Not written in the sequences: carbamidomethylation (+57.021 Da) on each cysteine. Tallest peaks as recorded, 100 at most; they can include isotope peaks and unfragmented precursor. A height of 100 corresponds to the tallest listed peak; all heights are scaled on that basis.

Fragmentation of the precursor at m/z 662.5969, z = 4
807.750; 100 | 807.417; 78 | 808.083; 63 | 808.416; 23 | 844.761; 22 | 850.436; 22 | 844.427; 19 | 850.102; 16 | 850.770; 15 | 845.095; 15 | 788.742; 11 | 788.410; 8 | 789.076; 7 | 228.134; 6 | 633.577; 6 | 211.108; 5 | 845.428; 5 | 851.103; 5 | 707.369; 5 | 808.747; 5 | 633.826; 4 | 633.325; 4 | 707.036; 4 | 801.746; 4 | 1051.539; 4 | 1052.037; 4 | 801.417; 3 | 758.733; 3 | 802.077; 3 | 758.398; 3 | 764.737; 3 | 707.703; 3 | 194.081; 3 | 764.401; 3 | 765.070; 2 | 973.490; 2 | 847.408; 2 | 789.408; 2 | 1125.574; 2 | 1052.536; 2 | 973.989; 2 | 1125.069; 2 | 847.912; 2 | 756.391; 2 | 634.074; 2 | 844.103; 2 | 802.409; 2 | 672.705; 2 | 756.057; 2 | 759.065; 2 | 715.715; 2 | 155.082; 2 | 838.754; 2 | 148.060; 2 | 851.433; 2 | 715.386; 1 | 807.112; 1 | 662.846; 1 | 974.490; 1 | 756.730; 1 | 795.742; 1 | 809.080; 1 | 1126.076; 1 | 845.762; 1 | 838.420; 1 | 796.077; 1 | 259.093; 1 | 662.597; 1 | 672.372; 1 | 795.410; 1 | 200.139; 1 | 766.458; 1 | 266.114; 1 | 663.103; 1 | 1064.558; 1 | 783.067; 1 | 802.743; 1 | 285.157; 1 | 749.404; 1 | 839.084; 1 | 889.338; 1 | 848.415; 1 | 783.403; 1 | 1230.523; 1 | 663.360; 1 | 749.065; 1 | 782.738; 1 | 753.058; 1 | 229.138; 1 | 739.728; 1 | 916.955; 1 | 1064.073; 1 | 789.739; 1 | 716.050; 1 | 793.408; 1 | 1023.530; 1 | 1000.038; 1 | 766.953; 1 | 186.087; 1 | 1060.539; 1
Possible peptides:
  VQGPFGVIRPPLRGQRPQEEEEE (prob. 0.90)
Mods: none | Intensity explained: 73% | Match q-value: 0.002 | Precursor neutral mass: 2646.358 Da | Residues the ladder does not order: G6-R9, P10-R13, G14-R16, P17-E22
Peak labels:
- y21^3 isotope, 807.750
- y21^3, 807.417
- y21^3 2nd isotope, 808.083
- y21^3 3rd isotope, 808.416
- y22^3 isotope, 850.436
- y22^3, 850.102
- y22^3 2nd isotope, 850.770
- y20^3 isotope, 788.742
- y20^3, 788.410
- y20^3 2nd isotope, 789.076
- b2, 228.134
- b2-NH3, 211.108
- y22^3 3rd isotope, 851.103
- y18^3 isotope, 707.369
- y18^3, 707.036
- y18-NH3^2, 1051.539
- y18-NH3^2 isotope, 1052.037
- y18^3 2nd isotope, 707.703
- y16-NH3^2, 973.490
- y14^2, 847.408
- y20^3 3rd isotope, 789.408
- y19-NH3^2 isotope, 1125.574
- y18-NH3^2 2nd isotope, 1052.536
- y16-NH3^2 isotope, 973.989
- y19-NH3^2, 1125.069
- y14^2 isotope, 847.912
- y19^3 isotope, 756.391
- y19^3, 756.057
- internal-GP, 155.082
- y1, 148.060
- p^4 isotope, 662.846
- y16-NH3^2 2nd isotope, 974.490
- y19^3 2nd isotope, 756.730
- y19-NH3^2 2nd isotope, 1126.076
- y2-H2O, 259.093
- p^4, 662.597
- a2, 200.139
- b3, 285.157
- y7, 889.338
- y14^2 2nd isotope, 848.415
- y10, 1230.523
- b2 isotope, 229.138
- y15-NH3^2, 916.955
- internal-QG, 186.087

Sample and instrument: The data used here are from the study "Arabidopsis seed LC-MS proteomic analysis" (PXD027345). The sample derives from Arabidopsis thaliana. Protease: trypsin. MS2 spectra: HCD, acquired on Q Exactive HF.